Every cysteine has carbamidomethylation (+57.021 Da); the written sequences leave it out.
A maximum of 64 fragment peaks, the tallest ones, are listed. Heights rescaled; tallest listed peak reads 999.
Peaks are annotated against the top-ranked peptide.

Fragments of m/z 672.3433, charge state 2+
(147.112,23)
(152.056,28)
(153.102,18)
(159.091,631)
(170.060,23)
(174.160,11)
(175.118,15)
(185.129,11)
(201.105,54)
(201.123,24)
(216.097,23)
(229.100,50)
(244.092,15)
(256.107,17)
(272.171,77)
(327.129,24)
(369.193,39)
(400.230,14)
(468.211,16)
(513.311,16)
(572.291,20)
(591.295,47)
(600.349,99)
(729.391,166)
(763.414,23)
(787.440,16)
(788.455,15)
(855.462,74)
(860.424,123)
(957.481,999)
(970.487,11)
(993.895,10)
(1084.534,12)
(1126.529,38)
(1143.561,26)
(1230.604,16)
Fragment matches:
- y8, 957.481
- immonium W, 159.091
- y6, 729.391
- y7, 860.424
- y5, 600.349
- y2, 272.171
- int. PM-28, 201.105
- int. PM, 229.100
- b3-18, 369.193
- y9-17, 1126.529
- y9, 1143.561
- b2, 201.123
- y9(2+), 572.291
- y4, 513.311
- y10, 1230.604
- y1, 175.118
- y3, 400.230
Candidates:
#1 LSWPMESLQPR: 99%
PTMs: none
Mass error: +1.3 ppm
Bonds covered: 10 of 10
Taxon: Caenorhabditis elegans

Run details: Species of origin: Caenorhabditis elegans. Cleaved with trypsin. Analysis was carried out on Q Exactive. Fragments with a clear isotope pattern were recalculated as singly charged ions.